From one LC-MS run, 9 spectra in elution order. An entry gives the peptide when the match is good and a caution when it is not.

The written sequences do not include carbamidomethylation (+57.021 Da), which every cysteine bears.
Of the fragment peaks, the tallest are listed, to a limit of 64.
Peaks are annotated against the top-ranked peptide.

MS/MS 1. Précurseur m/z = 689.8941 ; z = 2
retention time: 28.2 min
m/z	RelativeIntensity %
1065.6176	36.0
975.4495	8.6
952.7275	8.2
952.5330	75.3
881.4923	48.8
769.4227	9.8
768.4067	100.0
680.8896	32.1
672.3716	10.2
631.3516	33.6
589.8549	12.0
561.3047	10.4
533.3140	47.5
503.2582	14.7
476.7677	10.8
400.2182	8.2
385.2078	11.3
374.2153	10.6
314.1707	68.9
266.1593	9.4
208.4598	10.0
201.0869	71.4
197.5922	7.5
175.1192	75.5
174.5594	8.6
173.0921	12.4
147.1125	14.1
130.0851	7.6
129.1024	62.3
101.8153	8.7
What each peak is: 173.0921 = a2 | 175.1192 = y1 | 201.0869 = b2 | 266.1593 = HK internal | 314.1707 = b3 | 374.2153 = y3 | 476.7677 = y8++ | 503.2582 = y4 | 533.3140 = y9++ | 589.8549 = y10++ | 631.3516 = y5 | 680.8896 = precursor-H2O++ | 768.4067 = y6 | 881.4923 = y7 | 952.5330 = y8 | 1065.6176 = y9
What it could be:
1. EAILAIHKEAQR, 0.99
Backbone bonds with an ion: 9 of 11
Taxon: Homo sapiens
Precursor neutral mass: 1377.774 Da

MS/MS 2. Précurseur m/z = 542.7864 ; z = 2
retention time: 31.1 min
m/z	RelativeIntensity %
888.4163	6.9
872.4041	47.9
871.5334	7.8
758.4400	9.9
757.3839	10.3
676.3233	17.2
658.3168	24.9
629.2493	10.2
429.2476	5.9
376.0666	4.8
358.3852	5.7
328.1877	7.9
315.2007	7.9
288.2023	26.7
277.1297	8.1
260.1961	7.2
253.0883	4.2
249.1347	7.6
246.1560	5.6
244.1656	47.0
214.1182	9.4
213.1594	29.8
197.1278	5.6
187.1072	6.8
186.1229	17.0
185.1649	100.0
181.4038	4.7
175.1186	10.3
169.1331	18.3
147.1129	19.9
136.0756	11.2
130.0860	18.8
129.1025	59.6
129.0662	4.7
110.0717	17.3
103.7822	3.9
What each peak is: 129.1025 = y1-H2O | 130.0860 = y1-NH3 | 147.1129 = y1 | 185.1649 = a2 | 186.1229 = VN-CO internal | 213.1594 = b2 | 214.1182 = VN internal | 244.1656 = y2 | 315.2007 = y3 | 328.1877 = b3 | 429.2476 = y4 | 658.3168 = y6 | 757.3839 = y7 | 872.4041 = y8
What it could be:
1. VLDVNDNAPK, 0.99
Backbone bonds with an ion: 7 of 9
Taxon: Homo sapiens
Precursor neutral mass: 1083.558 Da

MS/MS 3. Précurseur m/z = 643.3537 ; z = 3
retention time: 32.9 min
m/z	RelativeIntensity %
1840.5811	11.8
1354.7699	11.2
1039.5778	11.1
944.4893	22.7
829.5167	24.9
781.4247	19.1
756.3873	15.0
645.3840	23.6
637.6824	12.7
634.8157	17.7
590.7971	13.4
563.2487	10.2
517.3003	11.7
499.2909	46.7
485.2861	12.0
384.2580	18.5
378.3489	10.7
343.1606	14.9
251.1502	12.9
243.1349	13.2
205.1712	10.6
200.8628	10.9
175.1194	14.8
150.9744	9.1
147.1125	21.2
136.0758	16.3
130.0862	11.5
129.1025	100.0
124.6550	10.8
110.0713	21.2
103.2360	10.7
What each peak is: 129.1025 = y1-H2O | 130.0862 = y1-NH3 | 147.1125 = y1 | 384.2580 = b4 | 485.2861 = y9-H2O++ | 499.2909 = b5 | 517.3003 = y4 | 637.6824 = precursor-NH3+++ | 645.3840 = y5 | 756.3873 = b7 | 829.5167 = y7
What it could be:
1. KGVVDEQANSAALKEQLK, 0.90
Backbone bonds with an ion: 7 of 17
Taxon: Homo sapiens
Precursor neutral mass: 1927.039 Da

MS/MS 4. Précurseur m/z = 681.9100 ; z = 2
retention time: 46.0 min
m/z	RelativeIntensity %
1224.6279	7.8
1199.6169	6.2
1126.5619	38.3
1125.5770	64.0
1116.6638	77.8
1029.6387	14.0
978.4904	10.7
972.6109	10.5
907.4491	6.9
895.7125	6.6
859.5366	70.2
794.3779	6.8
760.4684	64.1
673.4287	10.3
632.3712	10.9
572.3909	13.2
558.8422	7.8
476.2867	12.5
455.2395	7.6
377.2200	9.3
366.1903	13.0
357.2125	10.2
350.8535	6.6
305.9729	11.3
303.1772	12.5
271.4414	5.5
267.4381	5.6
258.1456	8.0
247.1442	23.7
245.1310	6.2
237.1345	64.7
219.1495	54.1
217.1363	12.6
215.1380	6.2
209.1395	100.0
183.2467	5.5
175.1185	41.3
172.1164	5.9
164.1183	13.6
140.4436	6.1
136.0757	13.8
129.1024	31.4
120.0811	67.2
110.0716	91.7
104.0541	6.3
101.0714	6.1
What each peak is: 120.0811 = immonium F | 175.1185 = y1 | 219.1495 = a2 | 247.1442 = b2 | 258.1456 = SGL internal | 357.2125 = SGLV internal | 558.8422 = y11++ | 572.3909 = y5 | 632.3712 = y12++ | 673.4287 = y6 | 760.4684 = y7 | 859.5366 = y8 | 972.6109 = y9 | 1029.6387 = y10 | 1116.6638 = y11
What it could be:
1. VFSGLVSTGLKVR, 0.99
Backbone bonds with an ion: 9 of 12
Taxon: Homo sapiens
Precursor neutral mass: 1361.805 Da

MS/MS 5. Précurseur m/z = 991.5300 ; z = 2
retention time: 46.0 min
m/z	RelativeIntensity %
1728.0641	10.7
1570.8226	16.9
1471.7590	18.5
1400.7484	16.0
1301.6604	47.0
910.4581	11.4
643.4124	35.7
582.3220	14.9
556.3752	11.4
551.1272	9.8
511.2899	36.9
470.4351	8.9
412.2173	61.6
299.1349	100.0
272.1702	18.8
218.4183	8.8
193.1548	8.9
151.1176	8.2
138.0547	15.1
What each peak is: 299.1349 = b3 | 582.3220 = b6 | 1301.6604 = y12 | 1400.7484 = y13
What it could be:
1. NSPGLLVSPGNLNKNMQAK, 0.55
2. other, 0.45
Precursor neutral mass: 1981.045 Da

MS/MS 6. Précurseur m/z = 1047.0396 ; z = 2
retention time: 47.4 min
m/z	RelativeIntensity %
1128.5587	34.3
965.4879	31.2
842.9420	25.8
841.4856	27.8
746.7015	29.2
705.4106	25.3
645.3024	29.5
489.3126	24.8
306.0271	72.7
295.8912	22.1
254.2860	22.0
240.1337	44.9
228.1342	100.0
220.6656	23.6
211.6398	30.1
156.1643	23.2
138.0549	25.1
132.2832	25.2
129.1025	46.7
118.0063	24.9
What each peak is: 129.1025 = y1-H2O | 228.1342 = b2 | 489.3126 = y4 | 645.3024 = b5 | 965.4879 = y8 | 1128.5587 = b9
What it could be:
1. VQEKCQLEINFNTLQTK, 0.90
Backbone bonds with an ion: 4 of 16
Precursor neutral mass: 2092.065 Da

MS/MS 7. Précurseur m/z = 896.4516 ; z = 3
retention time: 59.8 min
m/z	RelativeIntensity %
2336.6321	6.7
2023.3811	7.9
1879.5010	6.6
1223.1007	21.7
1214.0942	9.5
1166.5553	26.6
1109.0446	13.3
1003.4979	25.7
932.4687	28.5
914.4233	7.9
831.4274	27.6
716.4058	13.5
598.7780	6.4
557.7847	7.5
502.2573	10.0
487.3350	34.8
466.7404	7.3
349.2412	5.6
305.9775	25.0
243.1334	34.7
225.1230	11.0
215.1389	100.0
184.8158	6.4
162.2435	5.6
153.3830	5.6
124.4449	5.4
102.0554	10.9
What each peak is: 102.0554 = a1 | 215.1389 = a2 | 225.1230 = b2-H2O | 243.1334 = b2 | 466.7404 = y8++ | 487.3350 = y4 | 502.2573 = y9++ | 557.7847 = y10-H2O++ | 716.4058 = y6 | 831.4274 = y7 | 932.4687 = y8 | 1003.4979 = y9 | 1109.0446 = y19++ | 1166.5553 = y20++ | 1214.0942 = y21-H2O++ | 1223.1007 = y21++
What it could be:
1. EILDESLRLLDEEEATDNDLRAK, 0.90
Backbone bonds with an ion: 8 of 22
Taxon: Homo sapiens
Precursor neutral mass: 2686.333 Da

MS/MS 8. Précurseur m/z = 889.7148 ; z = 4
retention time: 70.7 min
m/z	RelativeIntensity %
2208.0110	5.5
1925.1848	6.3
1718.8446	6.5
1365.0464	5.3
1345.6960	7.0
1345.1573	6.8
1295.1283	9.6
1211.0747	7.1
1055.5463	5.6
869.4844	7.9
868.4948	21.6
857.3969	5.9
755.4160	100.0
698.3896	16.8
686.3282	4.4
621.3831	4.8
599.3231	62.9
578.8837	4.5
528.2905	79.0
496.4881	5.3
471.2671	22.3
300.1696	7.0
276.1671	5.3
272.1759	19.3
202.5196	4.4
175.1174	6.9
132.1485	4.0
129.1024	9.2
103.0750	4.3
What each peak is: 175.1174 = y1 | 272.1759 = a2 | 300.1696 = b2 | 471.2671 = y4 | 528.2905 = y5 | 599.3231 = y6 | 698.3896 = y7 | 755.4160 = y8 | 857.3969 = b7 | 868.4948 = y9 | 1295.1283 = b23++ | 1718.8446 = b15
What it could be:
1. WIEEEAVKGGYDVEIKNITDELGVLGVAGPQAR, 0.90
Backbone bonds with an ion: 11 of 32
Taxon: Homo sapiens
Precursor neutral mass: 3554.830 Da

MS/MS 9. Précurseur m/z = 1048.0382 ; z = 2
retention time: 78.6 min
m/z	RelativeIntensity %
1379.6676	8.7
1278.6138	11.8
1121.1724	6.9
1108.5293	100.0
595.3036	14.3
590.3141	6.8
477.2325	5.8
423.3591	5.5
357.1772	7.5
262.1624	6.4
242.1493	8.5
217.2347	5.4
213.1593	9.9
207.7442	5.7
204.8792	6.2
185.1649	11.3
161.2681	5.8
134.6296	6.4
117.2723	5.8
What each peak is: 185.1649 = a2 | 213.1593 = b2 | 242.1493 = LQ internal | 357.1772 = LQD internal | 595.3036 = y5 | 1108.5293 = y10 | 1278.6138 = y12 | 1379.6676 = y13
What it could be:
1. VLLQDFTGIPAMVDFAAMR, 0.90
Backbone bonds with an ion: 5 of 18
Taxon: Homo sapiens
Precursor neutral mass: 2094.062 Da

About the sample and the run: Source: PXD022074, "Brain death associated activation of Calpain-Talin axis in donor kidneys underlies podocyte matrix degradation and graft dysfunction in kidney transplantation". The sample was prepared from Homo sapiens. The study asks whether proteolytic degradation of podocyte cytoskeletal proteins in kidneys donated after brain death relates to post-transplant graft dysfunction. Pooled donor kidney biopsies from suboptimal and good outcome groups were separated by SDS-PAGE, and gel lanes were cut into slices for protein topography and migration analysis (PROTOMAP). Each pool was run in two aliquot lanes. Biopsies homogenised in RIPA with inhibitors; pools of five per outcome separated by SDS-PAGE, lanes cut into horizontal slices, in-gel reduction, alkylation and trypsin digestion; nano-UHPLC-MS/MS on Q Exactive HF, label-free. Experimental condition: run type: fraction series; material: kidney cortex biopsy, pooled; fraction: gel slice 08. Peptides were produced with trypsin as the protease. Recorded on Q Exactive HF.